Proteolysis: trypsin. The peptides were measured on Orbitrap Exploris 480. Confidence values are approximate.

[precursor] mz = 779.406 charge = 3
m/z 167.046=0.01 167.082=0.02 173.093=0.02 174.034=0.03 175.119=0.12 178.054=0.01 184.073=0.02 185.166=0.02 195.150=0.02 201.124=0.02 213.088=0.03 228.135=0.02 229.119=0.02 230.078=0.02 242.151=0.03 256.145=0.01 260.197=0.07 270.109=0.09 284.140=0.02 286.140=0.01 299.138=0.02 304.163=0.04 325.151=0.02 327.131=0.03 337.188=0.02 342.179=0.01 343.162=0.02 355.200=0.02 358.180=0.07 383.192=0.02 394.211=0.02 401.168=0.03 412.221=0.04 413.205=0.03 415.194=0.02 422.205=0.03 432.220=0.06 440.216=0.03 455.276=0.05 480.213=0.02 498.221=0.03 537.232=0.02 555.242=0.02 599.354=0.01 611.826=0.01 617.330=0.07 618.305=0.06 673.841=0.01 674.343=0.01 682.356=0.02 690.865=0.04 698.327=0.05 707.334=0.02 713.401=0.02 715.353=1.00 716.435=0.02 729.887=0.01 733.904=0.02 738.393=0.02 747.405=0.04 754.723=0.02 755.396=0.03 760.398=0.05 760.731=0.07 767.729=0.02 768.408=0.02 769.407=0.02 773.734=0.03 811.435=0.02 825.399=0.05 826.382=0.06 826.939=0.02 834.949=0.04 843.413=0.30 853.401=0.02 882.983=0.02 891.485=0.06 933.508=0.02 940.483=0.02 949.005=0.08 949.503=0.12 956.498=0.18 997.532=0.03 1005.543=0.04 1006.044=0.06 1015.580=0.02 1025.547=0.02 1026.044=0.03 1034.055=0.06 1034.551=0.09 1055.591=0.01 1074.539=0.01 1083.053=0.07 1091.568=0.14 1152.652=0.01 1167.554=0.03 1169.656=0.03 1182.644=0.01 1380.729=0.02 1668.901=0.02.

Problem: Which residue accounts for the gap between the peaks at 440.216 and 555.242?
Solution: The match is aspartate (D): gap 115.026, residue mass 115.027.

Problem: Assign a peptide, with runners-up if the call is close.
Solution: GPN[+0.9840]GLDLNKLKNDIQPWQER
Estimated confidence: 99%

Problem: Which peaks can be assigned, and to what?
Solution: 715.353 is y5, 843.413 is y6, 956.498 is y7, 1091.568 is y18^2, 175.119 is y1, 949.503 is y15^2 13C, 1034.551 is y17^2 13C, 270.109 is b3, 949.005 is y15^2, 760.731 is y19^3 13C, 1083.053 is y18-NH3^2, 358.180 is y5^2, 891.485 is y14^2, 826.382 is y6-NH3, 1006.044 is y16^2 13C, 618.305 is y4, 1034.055 is y17^2, 432.220 is y3, 698.327 is y5-NH3, 760.398 is y19^3, 825.399 is y6-H2O, 304.163 is y2, 1005.543 is y16^2, 834.949 is y13^2, 747.405 is b14^2, 412.221 is a5, 690.865 is b13^2, 413.205 is y6-H2O^2, 213.088 is internal-PN[+0.9840], 498.221 is internal-PN[+0.9840]GLD, 1026.044 is y17-NH3^2 13C, 422.205 is y6^2, 773.734 is prec-NH3^3, 1167.554 is y9-H2O, 440.216 is b5, 401.168 is internal-N[+0.9840]GLD, 327.131 is b4, 242.151 is internal-IQ, 230.078 is internal-ND, 940.483 is y15-NH3^2, 537.232 is b6-H2O, 811.435 is b15^2, 201.124 is internal-LD-CO, 343.162 is internal-DLN, 769.407 is y12-NH3^2, 682.356 is b13-NH3^2, 555.242 is b6, 1025.547 is y17-NH3^2, 882.983 is y14-NH3^2, 1380.729 is b13, 228.135 is internal-LN, 1668.901 is y13, 229.119 is internal-LD, 415.194 is y3-NH3, 738.393 is b14-H2O^2, 383.192 is internal-PN[+0.9840]GL, 299.138 is a4, 284.140 is internal-PW, 286.140 is internal-N[+0.9840]GL, 256.145 is internal-PW-CO